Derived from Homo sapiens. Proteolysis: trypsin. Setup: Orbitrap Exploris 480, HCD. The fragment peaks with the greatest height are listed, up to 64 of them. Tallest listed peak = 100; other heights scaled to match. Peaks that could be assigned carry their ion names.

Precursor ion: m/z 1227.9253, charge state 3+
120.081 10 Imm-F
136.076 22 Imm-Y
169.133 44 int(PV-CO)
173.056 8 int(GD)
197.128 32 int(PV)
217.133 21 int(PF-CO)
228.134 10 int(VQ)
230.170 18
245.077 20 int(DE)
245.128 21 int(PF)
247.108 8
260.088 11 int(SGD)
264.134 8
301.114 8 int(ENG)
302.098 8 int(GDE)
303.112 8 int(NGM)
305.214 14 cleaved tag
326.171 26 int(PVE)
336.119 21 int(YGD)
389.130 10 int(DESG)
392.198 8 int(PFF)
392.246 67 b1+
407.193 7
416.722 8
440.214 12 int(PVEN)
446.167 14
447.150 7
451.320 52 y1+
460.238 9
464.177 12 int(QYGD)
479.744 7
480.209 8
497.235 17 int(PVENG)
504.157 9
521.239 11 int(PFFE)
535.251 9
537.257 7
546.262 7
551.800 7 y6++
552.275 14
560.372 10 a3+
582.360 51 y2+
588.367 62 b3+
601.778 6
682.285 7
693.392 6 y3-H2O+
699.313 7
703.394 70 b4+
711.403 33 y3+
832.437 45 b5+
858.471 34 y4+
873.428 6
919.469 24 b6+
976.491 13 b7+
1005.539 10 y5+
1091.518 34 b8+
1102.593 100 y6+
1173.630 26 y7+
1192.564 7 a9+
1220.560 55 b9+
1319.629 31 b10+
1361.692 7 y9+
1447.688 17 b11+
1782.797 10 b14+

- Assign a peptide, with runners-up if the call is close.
  #1 (+304.21)-SPVDESGDEVQYGDVPVENGMAPFFEMK(+304.21) | 0.99